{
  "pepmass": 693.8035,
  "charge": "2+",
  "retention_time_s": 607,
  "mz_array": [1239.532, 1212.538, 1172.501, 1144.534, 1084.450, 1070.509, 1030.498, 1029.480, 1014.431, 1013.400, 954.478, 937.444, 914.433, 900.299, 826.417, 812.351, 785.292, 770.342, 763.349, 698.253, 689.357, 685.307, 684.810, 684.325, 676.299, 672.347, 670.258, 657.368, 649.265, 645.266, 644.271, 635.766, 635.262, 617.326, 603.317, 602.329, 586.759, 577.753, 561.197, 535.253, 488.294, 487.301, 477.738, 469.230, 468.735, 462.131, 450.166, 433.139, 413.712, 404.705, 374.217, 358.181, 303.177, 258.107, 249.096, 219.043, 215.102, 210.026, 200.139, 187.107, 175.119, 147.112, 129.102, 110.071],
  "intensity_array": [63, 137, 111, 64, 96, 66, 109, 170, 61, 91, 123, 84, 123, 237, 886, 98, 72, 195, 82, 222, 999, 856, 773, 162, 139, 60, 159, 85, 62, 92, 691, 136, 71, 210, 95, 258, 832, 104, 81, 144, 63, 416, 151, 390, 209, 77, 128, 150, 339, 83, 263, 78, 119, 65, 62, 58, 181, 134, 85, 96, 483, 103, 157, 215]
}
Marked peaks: 175.119 y1 +R | 303.177 y2 +Q | 374.217 y3 +A | 487.301 y4 +I | 602.329 y5 +D | 689.357 y6 +S | 826.417 y7 +H | 413.712 y7^2 | 954.478 y8 +Q | 477.738 y8^2 | 535.253 y9^2 +D | 1172.501 y10 +C | 586.759 y10^2 | 644.271 y11^2 +D | 215.102 b2 +VD | 433.139 b4 +CD | 561.197 b5 +Q | 698.253 b6 +H | 785.292 b7 +S | 1013.400 b9 +DI | 1084.450 b10 +A | 404.705 y7-H2O^2 | 937.444 y8-NH3 | 468.735 y8-H2O^2 | 469.230 y8-NH3^2 | 577.753 y10-H2O^2 | 635.262 y11-H2O^2 | 635.766 y11-NH3^2 | 187.107 a2 | 670.258 a6 | 684.810 parent-H2O^2 | 219.043 internal-DC | 462.131 internal-DCDQ | 110.071 imm(H) | 685.307 parent-H2O^2 M+1
Likeliest peptide: VDCDQHSDIAQR (90%)
PTMs: none; Chemical formula: C54H87N19O22S; Precursor mass error: -5.0 ppm; Share of listed intensity explained: 76%; From protein: Endoplasmic reticulum resident protein 44 (Erp44, Q9D1Q6); Organism: Mus musculus; Measured neutral mass: 1385.592 Da

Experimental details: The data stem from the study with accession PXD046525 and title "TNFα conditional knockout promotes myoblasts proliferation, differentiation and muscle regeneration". The sample material stems from Mus musculus. The sample: material: primary myoblasts; genotype: floxed control (Tnf flox); time: 2 days differentiation; extract: cytoplasmic protein fraction. Enzymatic digestion was performed using trypsin. Instrument and fragmentation method: Orbitrap Exploris 480, HCD.